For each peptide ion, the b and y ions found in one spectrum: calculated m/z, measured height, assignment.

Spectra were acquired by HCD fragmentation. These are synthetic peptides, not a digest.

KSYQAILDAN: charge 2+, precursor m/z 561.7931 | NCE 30
133.061 100 y1
204.098 34 y2
216.134 4 b2
289.650 2 b5²⁺
319.125 10 y3
346.192 4 b6²⁺
379.198 3 b3
402.734 1 b7²⁺
432.209 12 y4
460.248 5 b8²⁺
507.256 6 b4
545.293 5 y5
578.293 24 b5
616.330 2 y6
691.377 50 b6
804.461 20 b7
919.488 37 b8
990.525 18 b9

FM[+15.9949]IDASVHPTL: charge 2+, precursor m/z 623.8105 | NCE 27
132.102 2 y1
233.150 2 y2
295.111 73 b2
330.202 27 y3
408.195 11 b3
459.213 4 b8²⁺
467.261 11 y4
523.222 5 b4
550.276 14 y10²⁺
558.263 5 b10²⁺
566.330 3 y5
594.259 2 b5
653.362 11 y6
681.291 2 b6
724.399 18 y7
780.360 3 b7
839.426 45 y8
917.419 13 b8
952.510 100 y9
1099.545 5 y10

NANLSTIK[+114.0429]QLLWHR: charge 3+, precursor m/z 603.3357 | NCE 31
175.119 24 y1
186.087 55 b2
300.130 28 b3
312.178 28 y2
413.214 10 b4
498.257 52 y3
547.815 21 y7²⁺
599.333 6 b10²⁺
604.357 22 y8²⁺
611.341 44 y4
654.880 20 y9²⁺
698.396 100 y10²⁺
724.425 24 y5
754.938 50 y11²⁺
811.960 73 y12²⁺
817.444 5 b13²⁺
847.478 19 y13²⁺
852.484 61 y6
1094.622 18 y7
1207.706 4 y8
1308.754 4 y9

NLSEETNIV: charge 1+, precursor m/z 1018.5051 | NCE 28
228.134 72 b2
231.170 7 y2
315.166 9 b3
444.209 19 b4
573.251 44 b5
674.299 72 b6
788.342 67 b7
901.426 100 b8

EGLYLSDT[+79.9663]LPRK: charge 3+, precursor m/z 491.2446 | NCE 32
147.113 18 y1
187.071 23 b2
200.637 3 y3²⁺
300.155 11 b3
303.214 4 y2
400.267 100 y3
448.716 67 y7²⁺
505.258 59 y8²⁺
513.351 37 y4
586.789 25 y9²⁺
643.331 33 y10²⁺
809.392 9 y6
896.424 34 y7
1009.508 4 y8

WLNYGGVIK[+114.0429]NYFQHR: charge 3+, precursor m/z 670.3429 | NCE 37
175.119 54 y1
300.171 18 b2
312.178 25 y2
414.214 9 b3
440.236 27 y3
553.778 15 y7²⁺
587.305 42 y4
610.320 11 y8²⁺
659.854 6 y9²⁺
688.365 6 y10²⁺
716.876 8 y11²⁺
750.368 47 y5
798.408 9 y12²⁺
864.411 100 y6
1106.549 59 y7
1219.633 34 y8
1375.723 8 y10
1432.744 22 y11

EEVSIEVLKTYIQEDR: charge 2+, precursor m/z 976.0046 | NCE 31
175.119 27 y1
259.092 47 b2
290.146 18 y2
358.161 24 b3
419.188 6 y3
445.193 19 b4
526.772 6 y8²⁺
547.247 19 y4
558.277 11 b5
632.848 6 y10²⁺
660.331 18 y5
687.320 27 b6
697.370 16 y11²⁺
753.912 12 y12²⁺
786.388 12 b7
797.428 34 y13²⁺
823.394 36 y6
846.962 32 y14²⁺
899.472 3 b8
911.483 11 y15²⁺
924.442 100 y7
1052.537 95 y8
1128.615 7 b10
1165.621 94 y9
1264.690 49 y10
1393.732 51 y11
1506.816 12 y12
1593.848 12 y13

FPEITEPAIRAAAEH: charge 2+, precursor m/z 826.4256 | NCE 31
156.077 43 y1
245.128 23 b2
285.119 6 y2
356.156 10 y3
374.171 53 b3
427.194 2 y4
468.257 4 y9²⁺
487.255 16 b4
498.231 2 y5
583.302 4 y11²⁺
588.303 8 b5
639.844 11 y12²⁺
654.332 8 y6
684.370 3 b13²⁺
704.365 7 y13²⁺
717.345 13 b6
748.891 6 b14²⁺
752.891 46 y14²⁺
767.416 3 y7
838.453 4 y8
935.506 100 y9
1064.548 24 y10
1154.620 1 b10
1165.596 61 y11
1225.658 1 b11
1278.680 18 y12
1296.695 3 b12
1367.732 5 b13
1407.723 17 y13
1496.774 15 b14
1504.775 1 y14

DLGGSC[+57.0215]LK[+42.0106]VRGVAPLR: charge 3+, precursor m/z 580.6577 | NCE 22
229.118 12 b2
286.140 3 b3
343.161 2 b4
384.746 2 y7²⁺
430.193 1 b5
434.280 3 y8²⁺
519.333 4 y9²⁺
575.875 4 y10²⁺
655.890 9 y11²⁺
699.406 9 y12²⁺
727.917 14 y13²⁺
756.427 100 y14²⁺

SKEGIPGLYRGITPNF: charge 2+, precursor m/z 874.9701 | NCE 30
166.086 5 y1
216.134 39 b2
280.129 22 y2
345.177 5 b3
377.182 100 y3
478.230 26 y4
515.282 20 b5
669.357 7 b7
735.409 19 b14²⁺
792.431 16 b15²⁺
967.500 15 y8
1080.584 7 y9
1137.605 7 y10
1234.658 46 y11
1271.711 19 b12
1372.758 32 b13

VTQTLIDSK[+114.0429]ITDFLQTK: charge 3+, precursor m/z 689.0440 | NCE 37
147.113 14 y1
201.123 33 b2
248.160 32 y2
329.182 4 b3
376.219 27 y3
430.230 8 b4
489.303 25 y4
543.314 3 b5
604.338 4 y9²⁺
636.372 43 y5
647.854 5 y10²⁺
705.367 6 y11²⁺
751.398 35 y6
761.909 3 y12²⁺
852.446 100 y7
858.457 3 b8
965.530 55 y8
983.528 5 y16²⁺
1207.668 4 y9
1294.700 10 y10
1409.727 22 y11
1522.811 7 y12

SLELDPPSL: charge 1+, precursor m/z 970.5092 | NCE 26
201.123 2 b2
316.187 4 y3
330.166 3 b3
413.239 100 y4
528.266 6 y5
558.277 4 b5
655.330 2 b6
839.415 3 b8

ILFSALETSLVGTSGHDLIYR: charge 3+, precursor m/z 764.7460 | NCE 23
227.175 43 b2
374.244 8 b3
461.276 7 b4
532.313 7 b5
609.317 5 y11²⁺
645.397 5 b6
665.859 5 y12²⁺
709.375 14 y13²⁺
759.899 24 y14²⁺
774.440 4 b7
824.420 34 y15²⁺
880.963 45 y16²⁺
916.481 20 y17²⁺
959.997 55 y18²⁺
960.490 53 y8
1033.531 100 y19²⁺
1090.073 8 y20²⁺
1118.559 9 y10
1217.627 5 y11

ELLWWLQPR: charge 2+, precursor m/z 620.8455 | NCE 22
243.134 40 b2
272.172 48 y2
356.218 34 b3
400.230 40 y3
443.240 18 y6²⁺
499.782 20 y7²⁺
513.314 50 y4
542.297 19 b4
556.324 2 y8²⁺
699.394 100 y5
728.377 12 b5
841.461 11 b6
885.473 69 y6
969.519 10 b7
998.557 25 y7